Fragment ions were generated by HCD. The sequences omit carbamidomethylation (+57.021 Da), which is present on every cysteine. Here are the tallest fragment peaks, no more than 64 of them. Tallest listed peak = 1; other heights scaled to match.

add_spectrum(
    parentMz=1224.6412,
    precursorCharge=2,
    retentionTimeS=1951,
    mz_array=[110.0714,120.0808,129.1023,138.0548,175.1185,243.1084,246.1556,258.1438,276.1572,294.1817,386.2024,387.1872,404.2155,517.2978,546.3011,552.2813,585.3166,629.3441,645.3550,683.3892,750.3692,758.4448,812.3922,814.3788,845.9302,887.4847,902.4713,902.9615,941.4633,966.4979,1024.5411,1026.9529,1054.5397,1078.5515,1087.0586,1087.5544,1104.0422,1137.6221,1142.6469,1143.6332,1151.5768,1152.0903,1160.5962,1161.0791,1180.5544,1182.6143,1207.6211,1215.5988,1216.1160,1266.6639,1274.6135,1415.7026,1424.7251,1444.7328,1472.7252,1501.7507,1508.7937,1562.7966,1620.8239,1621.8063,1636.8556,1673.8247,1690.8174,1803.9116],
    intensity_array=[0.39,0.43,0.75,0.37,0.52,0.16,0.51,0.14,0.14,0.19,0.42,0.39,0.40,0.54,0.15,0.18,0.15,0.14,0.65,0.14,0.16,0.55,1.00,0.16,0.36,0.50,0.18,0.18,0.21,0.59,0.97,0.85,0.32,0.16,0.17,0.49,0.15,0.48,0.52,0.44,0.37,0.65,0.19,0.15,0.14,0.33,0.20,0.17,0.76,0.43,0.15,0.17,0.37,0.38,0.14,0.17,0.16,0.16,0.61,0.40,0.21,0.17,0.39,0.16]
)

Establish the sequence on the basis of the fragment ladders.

Charge 2+ and m/z 1224.6412 put the neutral mass of the precursor at 2447.268 Da.

y ladder as read from the C-terminus, with water plus a proton (19.018) as the base:
y2 276.1572: +257.1394 = a mass that would fit E + K, or R + T
y3 404.2155: +128.0583 = Q
y4 517.2978: +113.0823 = L/I
y5 645.3550: +128.0572 = Q
y6 758.4448: +113.0898 = L/I
y7 887.4847: +129.0399 = E
y8 1024.5411: +137.0564 = H
y9 1137.6221: +113.0810 = L/I
y10 1266.6639: +129.0418 = E
y ion 1636.8556: +370.1917 = residues left unassigned
Between the last y ion and the whole peptide (MH+): 811.42 = residues left unassigned

Reading the b ions from the N-terminus, with a proton (1.007) as the start:
b ion 683.3892: +682.3819 = residues left unassigned
b ion 941.4633: +258.0741 = a gap consistent with E + E
b ion 1054.5397: +113.0764 = L/I
b ion 1182.6143: +128.0746 = Q
b ion 1424.7251: +242.1108 = a mass that would fit E + L/I, or N + Q
b ion 1690.8174: +266.0923 = a mass that would fit E + H
b ion 1803.9116: +113.0942 = L/I

Across the two ladders, b 683.3892 to the complement of y 1636.8556: 129.04 = E
Across the two ladders, b 941.4633 to the complement of y 1636.8556: 129.04 = E

That gives [gap 682.3819]EELQELHELQLQ[gap 257.1394]; these steps do not settle the rest. L stands for leucine or isoleucine, which have the same mass.

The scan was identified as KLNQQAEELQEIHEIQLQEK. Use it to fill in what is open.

KLNQQA weighs 682.376, for the gap of 682.3819.
EK weighs 257.138, for the gap of 257.1394.
Total: 2447.266 Da calculated, 2447.268 Da from the precursor.

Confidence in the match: 0.99
Identified fragments:
* 110.0714 = immonium H
* 129.1023 = y1-H2O
* 243.1084 = int. NQ
* 258.1438 = y2-H2O
* 276.1572 = y2
* 386.2024 = y3-H2O
* 387.1872 = y3-NH3
* 404.2155 = y3
* 517.2978 = y4
* 645.3550 = y5
* 683.3892 = b6
* 758.4448 = y6
* 845.9302 = b14^2+
* 887.4847 = y7
* 902.4713 = b15^2+
* 941.4633 = b8
* 966.4979 = b16^2+
* 1024.5411 = y8
* 1054.5397 = b9
* 1078.5515 = b18-NH3^2+
* 1087.0586 = b18^2+
* 1104.0422 = y18^2+
* 1137.6221 = y9
* 1151.5768 = b19^2+
* 1152.0903 = y19-NH3^2+
* 1160.5962 = y19^2+
* 1182.6143 = b10
* 1216.1160 = parent-NH3^2+
* 1266.6639 = y10
* 1424.7251 = b12
* 1636.8556 = y13
* 1673.8247 = b14-NH3
* 1690.8174 = b14
* 1803.9116 = b15